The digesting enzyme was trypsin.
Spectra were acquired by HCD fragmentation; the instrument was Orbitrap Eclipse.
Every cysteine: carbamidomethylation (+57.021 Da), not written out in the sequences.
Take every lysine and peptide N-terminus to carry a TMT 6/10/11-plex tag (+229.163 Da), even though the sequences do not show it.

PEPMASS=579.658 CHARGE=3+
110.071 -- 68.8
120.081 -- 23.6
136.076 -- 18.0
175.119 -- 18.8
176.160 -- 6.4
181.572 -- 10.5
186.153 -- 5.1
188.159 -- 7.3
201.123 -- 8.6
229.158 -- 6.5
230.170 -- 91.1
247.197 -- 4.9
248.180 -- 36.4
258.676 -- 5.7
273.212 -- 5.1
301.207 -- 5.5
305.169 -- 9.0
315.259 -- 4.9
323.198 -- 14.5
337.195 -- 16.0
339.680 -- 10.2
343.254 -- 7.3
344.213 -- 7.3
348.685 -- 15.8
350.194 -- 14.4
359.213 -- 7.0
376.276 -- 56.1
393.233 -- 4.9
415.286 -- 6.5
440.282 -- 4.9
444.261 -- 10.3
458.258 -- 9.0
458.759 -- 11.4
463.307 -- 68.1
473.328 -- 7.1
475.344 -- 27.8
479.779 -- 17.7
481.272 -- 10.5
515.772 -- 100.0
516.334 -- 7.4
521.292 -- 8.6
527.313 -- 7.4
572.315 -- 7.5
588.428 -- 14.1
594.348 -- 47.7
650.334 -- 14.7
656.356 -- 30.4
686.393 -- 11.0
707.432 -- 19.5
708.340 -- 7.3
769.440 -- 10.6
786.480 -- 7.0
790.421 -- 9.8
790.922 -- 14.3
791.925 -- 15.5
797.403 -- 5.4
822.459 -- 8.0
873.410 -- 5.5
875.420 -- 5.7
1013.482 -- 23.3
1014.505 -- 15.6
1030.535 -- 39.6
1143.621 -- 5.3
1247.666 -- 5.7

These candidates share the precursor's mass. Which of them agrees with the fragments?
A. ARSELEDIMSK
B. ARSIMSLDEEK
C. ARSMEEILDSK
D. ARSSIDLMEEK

Answer: A
b and y ions that find a matching peak: 13 for A, 3 for B, 4 for C and 3 for D.

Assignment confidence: 99%
Matched peaks: b2++ 229.158, whole tag 230.170, a1 273.212, b1 301.207, b4++ 337.195, y1 376.276, b2-NH3 440.282, b6++ 458.258, y2 463.307, b7++ 515.772, b3-NH3 527.313, b8++ 572.315, y3 594.348, b4-NH3 656.356, y4 707.432, b5-NH3 769.440, y5 822.459, b7 1030.535, b8 1143.621